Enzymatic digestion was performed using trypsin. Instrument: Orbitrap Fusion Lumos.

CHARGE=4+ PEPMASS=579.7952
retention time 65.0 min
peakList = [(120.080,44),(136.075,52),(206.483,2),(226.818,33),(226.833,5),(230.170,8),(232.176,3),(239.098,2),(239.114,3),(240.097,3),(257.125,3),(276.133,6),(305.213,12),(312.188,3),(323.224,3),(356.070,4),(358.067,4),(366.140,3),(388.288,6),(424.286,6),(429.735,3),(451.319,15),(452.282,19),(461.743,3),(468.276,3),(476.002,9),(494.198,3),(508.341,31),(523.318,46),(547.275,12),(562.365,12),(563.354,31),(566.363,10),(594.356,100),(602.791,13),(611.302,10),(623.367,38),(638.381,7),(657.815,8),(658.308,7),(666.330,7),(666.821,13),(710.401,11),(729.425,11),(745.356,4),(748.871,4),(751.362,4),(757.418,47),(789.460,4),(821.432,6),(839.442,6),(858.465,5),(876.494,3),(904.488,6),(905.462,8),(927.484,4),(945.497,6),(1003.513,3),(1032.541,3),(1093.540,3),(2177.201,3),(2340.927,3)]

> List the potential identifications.
- (+304.21)-FAAYFQQGNM(+15.99)ESNGK(+304.21) (99%)

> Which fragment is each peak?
{"y(1)": 451.319, "y(2)": 508.341, "b(1)": 452.282, "b(2)": 523.318, "b(3)": 594.356, "b(4)": 757.418, "b(5)": 904.488, "b(6)": 1032.541, "y(5)-NH3": 821.432, "a(1)": 424.286, "a(3)": 566.363, "a(4)": 729.425, "a(5)": 876.494, "QQ internal": 257.125, "FQ internal": 276.133, "immonium F": 120.080, "immonium Y": 136.075, "intact tag": 305.213}

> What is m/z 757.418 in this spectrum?
Assignment for m/z 757.418: b(4), i.e. the first 4 residues (FAAY), charge 1+.

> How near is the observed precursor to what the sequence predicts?
The expected m/z is 579.7948, making the error +0.7 ppm.